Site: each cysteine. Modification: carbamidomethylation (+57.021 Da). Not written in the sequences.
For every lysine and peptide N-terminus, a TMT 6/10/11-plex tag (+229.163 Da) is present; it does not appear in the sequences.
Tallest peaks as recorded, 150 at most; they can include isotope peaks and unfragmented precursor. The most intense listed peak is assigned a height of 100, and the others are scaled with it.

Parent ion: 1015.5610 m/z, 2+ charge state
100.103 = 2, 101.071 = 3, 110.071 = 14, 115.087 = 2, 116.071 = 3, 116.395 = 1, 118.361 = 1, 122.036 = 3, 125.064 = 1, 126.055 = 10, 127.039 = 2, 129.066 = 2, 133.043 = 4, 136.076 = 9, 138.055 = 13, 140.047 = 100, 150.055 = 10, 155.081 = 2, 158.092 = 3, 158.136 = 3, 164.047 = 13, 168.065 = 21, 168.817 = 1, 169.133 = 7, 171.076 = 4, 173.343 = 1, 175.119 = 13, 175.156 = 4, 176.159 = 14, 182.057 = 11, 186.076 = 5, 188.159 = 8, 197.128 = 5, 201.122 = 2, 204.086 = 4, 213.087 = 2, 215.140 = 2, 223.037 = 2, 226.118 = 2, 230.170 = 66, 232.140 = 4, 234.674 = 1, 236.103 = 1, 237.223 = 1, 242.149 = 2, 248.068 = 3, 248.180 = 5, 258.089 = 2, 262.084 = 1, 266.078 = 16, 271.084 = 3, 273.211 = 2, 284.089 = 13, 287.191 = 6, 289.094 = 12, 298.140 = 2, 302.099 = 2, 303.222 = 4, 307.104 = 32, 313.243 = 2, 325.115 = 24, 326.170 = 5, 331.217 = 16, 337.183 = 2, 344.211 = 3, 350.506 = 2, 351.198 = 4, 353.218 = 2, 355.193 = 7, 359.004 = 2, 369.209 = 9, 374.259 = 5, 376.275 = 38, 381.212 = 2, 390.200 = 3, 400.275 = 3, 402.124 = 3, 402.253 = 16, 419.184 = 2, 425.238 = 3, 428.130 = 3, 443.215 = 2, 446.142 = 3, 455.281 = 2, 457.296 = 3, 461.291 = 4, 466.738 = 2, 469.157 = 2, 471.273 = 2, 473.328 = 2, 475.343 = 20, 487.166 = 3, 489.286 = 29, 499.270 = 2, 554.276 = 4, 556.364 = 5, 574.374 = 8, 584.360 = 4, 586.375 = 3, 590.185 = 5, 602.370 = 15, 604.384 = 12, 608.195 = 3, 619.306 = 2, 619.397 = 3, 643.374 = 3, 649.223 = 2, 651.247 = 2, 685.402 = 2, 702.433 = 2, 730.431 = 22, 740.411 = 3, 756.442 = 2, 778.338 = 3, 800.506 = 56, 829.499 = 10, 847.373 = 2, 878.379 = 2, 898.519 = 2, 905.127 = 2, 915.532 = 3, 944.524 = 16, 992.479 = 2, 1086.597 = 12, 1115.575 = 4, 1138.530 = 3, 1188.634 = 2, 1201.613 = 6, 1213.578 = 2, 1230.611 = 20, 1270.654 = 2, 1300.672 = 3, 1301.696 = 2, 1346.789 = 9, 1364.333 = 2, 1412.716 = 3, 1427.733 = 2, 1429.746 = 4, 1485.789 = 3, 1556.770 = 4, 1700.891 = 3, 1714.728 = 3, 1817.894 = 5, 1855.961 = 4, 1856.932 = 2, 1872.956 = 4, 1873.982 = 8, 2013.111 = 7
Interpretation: TASIQVDGNDPVEVK, 99%
PTMs: only the fixed ones
Calculated mass: 2029.1097 Da
Error: -1.1 ppm
Intensity explained: 39%
Cleavages seen: 12 of 14
From protein: Laminin G domain-containing protein (NEMVEDRAFT_v1g110991, A7SAH0)
Neutral mass: 2029.107 Da
Termini: one end was not made by the enzyme
Fragment ions:
101.071	Q immonium
230.170	whole tag
303.222	a1
326.170	internal PVE
331.217	b1
374.259	a2
376.275	y1
402.124	internal DGND
402.253	b2
425.238	internal PVEV
461.291	a3
471.273	b3-H2O
475.343	y2
489.286	b3
574.374	a4
584.360	b4-H2O
586.375	y3-H2O
602.370	b4
604.384	y3
702.433	a5
730.431	b5
800.506	y5
829.499	b6
915.532	y6
944.524	b7
1086.597	y8
1201.613	y9
1213.578	b10-NH3
1230.611	b10

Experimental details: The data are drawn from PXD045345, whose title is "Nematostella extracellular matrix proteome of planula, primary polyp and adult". Sample: Nematostella vectensis. Sample details: material: decellularized mesoglea (extracellular matrix). Protein digestion was performed with trypsin. What were the spectra measured on? Q Exactive.